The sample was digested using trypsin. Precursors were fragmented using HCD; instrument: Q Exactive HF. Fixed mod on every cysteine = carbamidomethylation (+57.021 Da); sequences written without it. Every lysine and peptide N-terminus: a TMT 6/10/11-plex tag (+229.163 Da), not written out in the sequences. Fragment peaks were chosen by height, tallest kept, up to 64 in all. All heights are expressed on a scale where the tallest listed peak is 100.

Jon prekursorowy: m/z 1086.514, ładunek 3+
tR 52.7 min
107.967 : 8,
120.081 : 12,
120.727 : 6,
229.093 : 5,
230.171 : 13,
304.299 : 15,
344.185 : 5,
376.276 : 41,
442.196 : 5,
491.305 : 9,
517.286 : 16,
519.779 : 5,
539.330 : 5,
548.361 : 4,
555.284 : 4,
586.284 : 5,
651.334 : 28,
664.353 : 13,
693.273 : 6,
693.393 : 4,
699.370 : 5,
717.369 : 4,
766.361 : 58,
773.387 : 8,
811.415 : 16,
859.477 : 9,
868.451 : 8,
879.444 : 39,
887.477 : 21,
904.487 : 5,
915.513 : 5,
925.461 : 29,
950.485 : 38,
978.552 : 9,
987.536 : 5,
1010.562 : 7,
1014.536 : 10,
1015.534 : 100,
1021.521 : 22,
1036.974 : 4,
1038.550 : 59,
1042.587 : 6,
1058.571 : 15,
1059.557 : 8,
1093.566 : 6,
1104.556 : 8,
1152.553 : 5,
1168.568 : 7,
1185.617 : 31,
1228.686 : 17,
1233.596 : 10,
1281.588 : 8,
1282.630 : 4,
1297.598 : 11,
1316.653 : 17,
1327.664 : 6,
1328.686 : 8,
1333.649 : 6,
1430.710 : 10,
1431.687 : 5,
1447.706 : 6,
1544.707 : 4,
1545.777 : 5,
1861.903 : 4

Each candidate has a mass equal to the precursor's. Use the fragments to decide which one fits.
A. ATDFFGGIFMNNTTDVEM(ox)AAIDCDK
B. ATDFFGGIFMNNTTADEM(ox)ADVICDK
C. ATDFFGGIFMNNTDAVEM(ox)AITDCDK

Answer: A
The b and y ion matches total 19 for A, 14 for B and 15 for C.

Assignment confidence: confident
Ions assigned: 1038.550 b8 | 766.361 y4 | 376.276 y1 | 879.444 y5 | 950.485 y6 | 1185.617 b9 | 925.461 b7 | 651.334 y3 | 1021.521 y7 | 1316.653 b10 | 811.415 b5 | 517.286 b3 | 664.353 b4 | 230.171 intact tag | 120.081 imm. F | 1297.598 y9 | 1233.596 y9-CH4SO | 1430.710 b11 | 491.305 y2 | 868.451 b6 | 1104.556 y8-CH4SO | 1168.568 y8 | 1447.706 y11-CH4SO | 229.093 internal-NN | 1036.974 y16²⁺